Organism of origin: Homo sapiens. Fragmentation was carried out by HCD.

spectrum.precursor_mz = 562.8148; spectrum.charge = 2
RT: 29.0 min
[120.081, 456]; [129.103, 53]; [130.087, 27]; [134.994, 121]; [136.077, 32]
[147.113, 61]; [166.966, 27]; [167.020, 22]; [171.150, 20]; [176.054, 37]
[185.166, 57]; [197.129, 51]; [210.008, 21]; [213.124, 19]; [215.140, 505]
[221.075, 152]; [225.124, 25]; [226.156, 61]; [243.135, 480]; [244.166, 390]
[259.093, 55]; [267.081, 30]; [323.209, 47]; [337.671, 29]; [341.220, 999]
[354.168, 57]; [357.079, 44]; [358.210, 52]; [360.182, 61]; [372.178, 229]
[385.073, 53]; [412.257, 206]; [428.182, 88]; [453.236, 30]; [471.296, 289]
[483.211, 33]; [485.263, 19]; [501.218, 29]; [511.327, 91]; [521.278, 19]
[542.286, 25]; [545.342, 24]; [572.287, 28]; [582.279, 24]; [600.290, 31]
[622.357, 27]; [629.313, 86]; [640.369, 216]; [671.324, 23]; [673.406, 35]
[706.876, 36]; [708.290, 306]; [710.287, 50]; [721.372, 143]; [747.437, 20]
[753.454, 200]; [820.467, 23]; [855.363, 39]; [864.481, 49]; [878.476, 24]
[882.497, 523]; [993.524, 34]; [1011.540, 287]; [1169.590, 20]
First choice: IEEIEVAPPK (99%)
Modified residues: none
Chemical formula: C51H85N11O17
Calculated monoisotopic mass: 1123.6125 Da
Error: +2.3 ppm
Explained intensity: 64%
Observed mass: 1123.615 Da
Residues whose order the peaks leave open: none
Fragment matches: 147.113 y1 | 244.166 y2 | 341.220 y3 | 412.257 y4 | 511.327 y5 | 640.369 y6 | 753.454 y7 | 882.497 y8 | 1011.540 y9 | 243.135 b2 | 372.178 b3 | 485.263 b4 | 129.103 y1-H2O | 130.087 y1-NH3 | 226.156 y2-H2O | 323.209 y3-H2O | 622.357 y6-H2O | 864.481 y8-H2O | 993.524 y9-H2O | 225.124 b2-H2O | 354.168 b3-H2O | 215.140 a2 | 259.093 internal-EE | 501.218 internal-EEIE